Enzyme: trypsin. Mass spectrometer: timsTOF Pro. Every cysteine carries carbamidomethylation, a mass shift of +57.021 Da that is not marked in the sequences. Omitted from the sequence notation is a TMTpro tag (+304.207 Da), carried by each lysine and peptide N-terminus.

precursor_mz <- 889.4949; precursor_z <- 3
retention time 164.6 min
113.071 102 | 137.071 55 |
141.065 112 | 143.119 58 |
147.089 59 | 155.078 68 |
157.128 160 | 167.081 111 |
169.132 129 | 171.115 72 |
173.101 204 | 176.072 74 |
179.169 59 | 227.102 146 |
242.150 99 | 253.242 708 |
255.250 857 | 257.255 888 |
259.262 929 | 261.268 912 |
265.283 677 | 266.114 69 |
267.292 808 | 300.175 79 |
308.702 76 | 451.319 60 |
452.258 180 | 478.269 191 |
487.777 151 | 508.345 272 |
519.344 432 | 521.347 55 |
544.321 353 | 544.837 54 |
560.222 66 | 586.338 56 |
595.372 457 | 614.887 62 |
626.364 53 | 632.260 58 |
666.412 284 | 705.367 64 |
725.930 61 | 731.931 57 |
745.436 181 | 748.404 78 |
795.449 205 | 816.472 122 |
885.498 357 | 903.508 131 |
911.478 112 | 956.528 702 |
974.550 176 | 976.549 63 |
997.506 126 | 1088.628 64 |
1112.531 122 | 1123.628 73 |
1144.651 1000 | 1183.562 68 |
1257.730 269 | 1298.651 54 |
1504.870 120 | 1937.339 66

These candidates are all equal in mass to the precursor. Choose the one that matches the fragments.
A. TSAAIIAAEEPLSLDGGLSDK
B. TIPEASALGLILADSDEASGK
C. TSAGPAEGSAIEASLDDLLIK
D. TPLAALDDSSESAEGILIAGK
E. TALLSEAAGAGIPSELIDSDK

Option B, TIPEASALGLILADSDEASGK.

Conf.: 99%
Interpreted peaks: b9 = 1144.65, b7-H2O = 956.53, y3 = 595.37, b2 = 519.34, b6-H2O = 885.50, y4 = 666.41, y2 = 508.35, b10 = 1257.73, y5 = 795.45, b4 = 745.44, b7 = 974.55, b6 = 903.51, y7 = 997.51, b5 = 816.47, y8 = 1112.53, internal ALG = 242.15, y9 = 1183.56, y11++ = 705.37, y1 = 451.32